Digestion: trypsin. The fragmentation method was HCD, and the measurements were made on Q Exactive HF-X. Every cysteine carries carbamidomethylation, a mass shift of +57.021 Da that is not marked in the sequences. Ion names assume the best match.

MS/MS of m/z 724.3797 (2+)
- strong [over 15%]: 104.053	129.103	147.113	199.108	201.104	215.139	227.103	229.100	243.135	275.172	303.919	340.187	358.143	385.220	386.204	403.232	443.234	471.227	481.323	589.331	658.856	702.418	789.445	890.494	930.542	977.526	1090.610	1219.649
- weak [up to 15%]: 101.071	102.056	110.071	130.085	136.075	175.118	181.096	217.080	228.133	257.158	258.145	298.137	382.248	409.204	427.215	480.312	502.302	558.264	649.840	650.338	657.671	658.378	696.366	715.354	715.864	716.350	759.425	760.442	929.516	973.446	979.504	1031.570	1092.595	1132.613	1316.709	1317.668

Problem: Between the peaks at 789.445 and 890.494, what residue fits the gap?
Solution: Delta = 101.049; match: threonine (T) (residue mass 101.048).

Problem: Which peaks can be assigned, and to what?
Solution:
977.526	y9
358.143	b3
658.856	y12(2+)
227.103	PE internal
1090.610	y10
340.187	PEL internal
104.053	imm(M)
890.494	y8
589.331	y5
789.445	y7
129.103	y1-H2O
1219.649	y11
229.100	b2
471.227	b4
147.113	y1
215.139	EL-CO internal
201.104	a2
403.232	y3
443.234	a4
275.172	y2
199.108	PE-CO internal
385.220	y3-H2O
386.204	y3-NH3
702.418	y6
243.135	EL internal
102.056	imm(E)
558.264	b5
502.302	y4
715.864	prec-NH3(2+)
258.145	y2-NH3
101.071	imm(Q)
1316.709	y12
130.085	y1-NH3
650.338	y12-NH3(2+)
228.133	VQ internal

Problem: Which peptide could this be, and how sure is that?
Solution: MPELSTSLSVQQK [99%]

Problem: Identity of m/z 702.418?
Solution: The identity of the m/z 702.418 peak is y6: the last 6 residues (LSVQQK), charge 1+.